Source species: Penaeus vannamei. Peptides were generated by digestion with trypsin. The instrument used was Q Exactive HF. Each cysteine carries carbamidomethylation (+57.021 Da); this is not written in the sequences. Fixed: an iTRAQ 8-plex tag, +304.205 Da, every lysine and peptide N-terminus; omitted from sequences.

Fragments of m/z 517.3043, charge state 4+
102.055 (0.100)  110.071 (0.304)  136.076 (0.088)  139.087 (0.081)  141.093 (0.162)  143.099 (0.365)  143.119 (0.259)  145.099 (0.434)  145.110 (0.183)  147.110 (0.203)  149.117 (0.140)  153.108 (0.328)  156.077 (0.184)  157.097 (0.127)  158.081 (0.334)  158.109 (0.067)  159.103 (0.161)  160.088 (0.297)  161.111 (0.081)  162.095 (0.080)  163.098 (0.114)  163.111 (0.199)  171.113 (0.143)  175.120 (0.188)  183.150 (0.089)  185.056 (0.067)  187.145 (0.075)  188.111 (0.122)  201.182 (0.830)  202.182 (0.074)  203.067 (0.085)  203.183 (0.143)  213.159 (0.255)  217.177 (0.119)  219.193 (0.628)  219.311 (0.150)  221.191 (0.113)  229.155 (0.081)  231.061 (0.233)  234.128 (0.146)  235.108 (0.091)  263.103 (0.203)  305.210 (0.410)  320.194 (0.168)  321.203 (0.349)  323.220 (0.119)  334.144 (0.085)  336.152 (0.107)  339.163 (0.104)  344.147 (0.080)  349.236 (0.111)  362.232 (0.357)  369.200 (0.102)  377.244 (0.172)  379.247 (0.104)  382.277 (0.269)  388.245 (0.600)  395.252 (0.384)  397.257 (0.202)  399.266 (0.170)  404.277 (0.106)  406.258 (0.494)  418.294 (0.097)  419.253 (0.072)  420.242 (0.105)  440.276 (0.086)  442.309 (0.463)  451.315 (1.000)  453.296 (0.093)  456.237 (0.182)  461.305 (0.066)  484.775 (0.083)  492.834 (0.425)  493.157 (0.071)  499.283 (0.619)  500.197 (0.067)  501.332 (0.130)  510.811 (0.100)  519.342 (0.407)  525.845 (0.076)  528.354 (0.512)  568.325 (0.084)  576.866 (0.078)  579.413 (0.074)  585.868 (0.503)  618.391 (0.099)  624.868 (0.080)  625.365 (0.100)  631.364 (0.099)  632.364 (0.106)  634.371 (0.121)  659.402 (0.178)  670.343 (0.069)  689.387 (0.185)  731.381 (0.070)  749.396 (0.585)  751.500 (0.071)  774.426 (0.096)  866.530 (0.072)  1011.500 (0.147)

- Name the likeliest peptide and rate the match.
  TLN(+0.98)DFDATKK
Est. probability: 99%

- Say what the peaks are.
  - 451.32: y(1)+
- 442.31: y(2)++
- 492.83: y(3)++
- 528.35: y(4)++
- 585.87: y(5)++
- 659.40: y(6)++
- 774.43: y(8)++
- 406.26: b(1)+
- 519.34: b(2)+
- 634.37: b(3)+
- 749.40: b(4)+
- 1011.50: b(6)+
- 576.87: y(5)-H2O++
- 501.33: b(2)-H2O+
- 731.38: b(4)-H2O+
- 493.16: int N(+0.98)DFD
- 305.21: tag ion

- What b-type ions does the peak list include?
  b1, b2, b3, b4 and b6.

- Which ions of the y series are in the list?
  y1, y2, y3, y4, y5, y6 and y8.

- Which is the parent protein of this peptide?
  Putative myosin heavy chain, muscle-like (C7M84_008710, A0A3R7P1J2), residues 32 to 41.